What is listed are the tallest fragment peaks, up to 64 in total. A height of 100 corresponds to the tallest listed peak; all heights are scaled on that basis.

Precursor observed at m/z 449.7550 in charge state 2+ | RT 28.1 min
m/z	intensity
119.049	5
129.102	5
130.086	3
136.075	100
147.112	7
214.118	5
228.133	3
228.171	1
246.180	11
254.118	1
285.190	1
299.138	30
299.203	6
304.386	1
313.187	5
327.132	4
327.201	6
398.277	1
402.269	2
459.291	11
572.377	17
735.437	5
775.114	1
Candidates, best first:
1. YYIGGVVK, probability 99%
Stretches of unproven order: G5-V6
Assigned peaks:
* 147.112 = y1
* 246.180 = y2
* 402.269 = y4
* 459.291 = y5
* 572.377 = y6
* 735.437 = y7
* 327.132 = b2
* 129.102 = y1-H2O
* 130.086 = y1-NH3
* 228.171 = y2-H2O
* 299.138 = a2
* 214.118 = internal GGV
* 228.133 = internal IGG
* 313.187 = internal GGVV
* 327.201 = internal IGGV
* 136.075 = immonium Y

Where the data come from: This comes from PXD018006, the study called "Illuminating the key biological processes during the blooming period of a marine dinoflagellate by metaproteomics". Sample from Prorocentrum donghaiense. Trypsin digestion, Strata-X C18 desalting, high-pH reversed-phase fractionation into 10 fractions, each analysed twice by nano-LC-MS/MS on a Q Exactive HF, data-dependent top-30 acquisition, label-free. Recorded for this sample: material: cells (field phytoplankton); setting: coastal sea, dinoflagellate bloom area; extract: tryptic peptides, high-pH reversed-phase fraction. The protein sample was treated with trypsin for digestion. The spectra come from Q Exactive HF, and fragmentation was by HCD.